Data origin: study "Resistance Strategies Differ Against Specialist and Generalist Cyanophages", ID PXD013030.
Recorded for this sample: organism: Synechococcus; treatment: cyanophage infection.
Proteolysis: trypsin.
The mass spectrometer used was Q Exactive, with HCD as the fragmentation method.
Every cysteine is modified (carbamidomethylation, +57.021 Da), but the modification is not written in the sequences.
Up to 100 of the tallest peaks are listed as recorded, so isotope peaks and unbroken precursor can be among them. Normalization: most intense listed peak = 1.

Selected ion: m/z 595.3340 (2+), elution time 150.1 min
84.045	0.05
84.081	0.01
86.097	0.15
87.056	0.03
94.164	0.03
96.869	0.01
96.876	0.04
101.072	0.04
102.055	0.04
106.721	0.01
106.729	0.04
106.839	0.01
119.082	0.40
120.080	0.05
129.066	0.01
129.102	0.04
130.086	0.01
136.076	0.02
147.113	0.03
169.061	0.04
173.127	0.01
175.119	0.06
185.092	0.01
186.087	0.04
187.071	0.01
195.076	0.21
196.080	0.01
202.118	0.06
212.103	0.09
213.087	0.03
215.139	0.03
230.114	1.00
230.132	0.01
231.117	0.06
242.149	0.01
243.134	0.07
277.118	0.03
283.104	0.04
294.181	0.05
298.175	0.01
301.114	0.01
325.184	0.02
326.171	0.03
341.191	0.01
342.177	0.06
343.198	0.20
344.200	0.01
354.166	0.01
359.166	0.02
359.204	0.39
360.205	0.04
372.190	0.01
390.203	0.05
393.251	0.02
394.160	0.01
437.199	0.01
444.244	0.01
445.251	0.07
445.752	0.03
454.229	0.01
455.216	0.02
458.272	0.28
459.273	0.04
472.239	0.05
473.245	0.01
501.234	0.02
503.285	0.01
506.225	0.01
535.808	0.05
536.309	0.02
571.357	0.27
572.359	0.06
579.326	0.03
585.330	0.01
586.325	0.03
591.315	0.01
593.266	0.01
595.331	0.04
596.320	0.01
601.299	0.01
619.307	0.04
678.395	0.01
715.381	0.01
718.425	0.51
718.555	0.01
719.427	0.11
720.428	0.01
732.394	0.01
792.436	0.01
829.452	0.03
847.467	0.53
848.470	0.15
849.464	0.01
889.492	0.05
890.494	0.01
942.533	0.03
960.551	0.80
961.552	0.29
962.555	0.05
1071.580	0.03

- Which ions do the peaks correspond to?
  m/z 230.114: b(2)
m/z 960.551: y(8)
m/z 847.467: y(7)
m/z 718.425: y(6)
m/z 359.204: y(3)
m/z 961.552: y(8) isotope
m/z 458.272: y(4)
m/z 571.357: y(5)
m/z 343.198: b(3)
m/z 848.470: y(7) isotope
m/z 86.097: imm(L/I)
m/z 719.427: y(6) isotope
m/z 212.103: b(2)-H2O
m/z 243.134: internal LE
m/z 231.117: b(2) isotope
m/z 342.177: y(3)-NH3
m/z 175.119: y(1)
m/z 572.359: y(5) isotope
m/z 202.118: a(2)
m/z 535.808: y(9)-H2O++
m/z 84.045: imm(E-H2O)
m/z 472.239: b(4)
m/z 120.080: imm(F)
m/z 390.203: internal LEF
m/z 962.555: y(8) 2nd isotope
m/z 595.331: parent++
m/z 459.273: y(4) isotope
m/z 102.055: imm(E)
m/z 360.205: y(3) isotope
m/z 101.072: imm(Q)
m/z 619.307: b(5)
m/z 829.452: y(7)-H2O
m/z 1071.580: y(9)-NH3
m/z 586.325: parent-H2O++
m/z 215.139: internal LE-CO
m/z 326.171: b(3)-NH3
m/z 213.087: b(2)-NH3
m/z 942.533: y(8)-H2O
m/z 277.118: internal EF
m/z 455.216: b(4)-NH3
m/z 325.184: b(3)-H2O
m/z 536.309: y(9)-H2O++ isotope
m/z 473.245: b(4) isotope
m/z 732.394: b(6)
m/z 242.149: internal QL
m/z 601.299: b(5)-H2O
m/z 344.200: b(3) isotope
m/z 454.229: b(4)-H2O
m/z 591.315: a(5)
m/z 341.191: y(3)-H2O
m/z 503.285: internal LEFI
m/z 372.190: internal LEF-H2O
m/z 720.428: y(6) 2nd isotope
m/z 444.244: a(4)
m/z 185.092: internal PS

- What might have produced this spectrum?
  TQLEFIVPSR
Conf.: 0.99
Could also be: -

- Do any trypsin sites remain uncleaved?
  No site was missed.

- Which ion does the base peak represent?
  At m/z 230.114: b(2), corresponding to the first 2 residues (TQ), charge 1+.

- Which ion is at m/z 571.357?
  Identity of m/z 571.357: y(5) - the last 5 residues (IVPSR), charge 1+.